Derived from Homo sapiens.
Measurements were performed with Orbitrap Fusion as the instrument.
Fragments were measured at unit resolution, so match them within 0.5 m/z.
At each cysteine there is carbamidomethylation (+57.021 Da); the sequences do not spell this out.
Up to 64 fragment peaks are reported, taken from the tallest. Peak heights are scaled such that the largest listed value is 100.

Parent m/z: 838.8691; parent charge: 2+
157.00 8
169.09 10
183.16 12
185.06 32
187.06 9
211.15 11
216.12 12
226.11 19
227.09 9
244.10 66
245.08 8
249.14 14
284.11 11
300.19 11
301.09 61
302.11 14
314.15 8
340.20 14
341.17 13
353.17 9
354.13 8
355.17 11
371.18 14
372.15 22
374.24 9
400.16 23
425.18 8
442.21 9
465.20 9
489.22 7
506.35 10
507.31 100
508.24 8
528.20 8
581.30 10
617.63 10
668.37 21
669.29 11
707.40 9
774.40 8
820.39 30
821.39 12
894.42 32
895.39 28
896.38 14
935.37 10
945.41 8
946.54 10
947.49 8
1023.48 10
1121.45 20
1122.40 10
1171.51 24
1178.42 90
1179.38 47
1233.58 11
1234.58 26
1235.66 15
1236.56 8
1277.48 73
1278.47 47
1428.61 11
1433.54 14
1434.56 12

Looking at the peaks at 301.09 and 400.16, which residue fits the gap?
Taking the difference yields 99.07, in agreement with valine (V), residue mass 99.07.

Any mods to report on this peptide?
Yes, this peptide carries a heavy SILAC label on R15.

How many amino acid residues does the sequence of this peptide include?
Length: 15 residues.

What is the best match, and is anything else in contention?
{"NEGVVGGEDYEEVDR[Label:13C(6)15N(4)]": "99%"}

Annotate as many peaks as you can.
| m/z | ion |
|---|---|
| 185.06 | y(1) +R[Label:13C(6)15N(4)] |
| 300.19 | y(2) +D |
| 528.20 | y(4) +EV |
| 820.39 | y(6) +YE |
| 935.37 | y(7) +D |
| 1121.45 | y(9) +GE |
| 1178.42 | y(10) +G |
| 1277.48 | y(11) +V |
| 1433.54 | y(13) +GV |
| 244.10 | b(2) +NE |
| 301.09 | b(3) +G |
| 400.16 | b(4) +V |
| 226.11 | b(2)-H2O |
| 284.11 | b(3)-NH3 |
| 216.12 | a(2) |
| 372.15 | a(4) |
| 821.39 | y(6) 13C |
| 1122.40 | y(9) 13C |
| 1179.38 | y(10) 13C |
| 1434.56 | y(13) 13C |

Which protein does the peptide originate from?
E3 ubiquitin-protein ligase ZNF598 (ZNF598, Q86UK7), residues 297 to 311.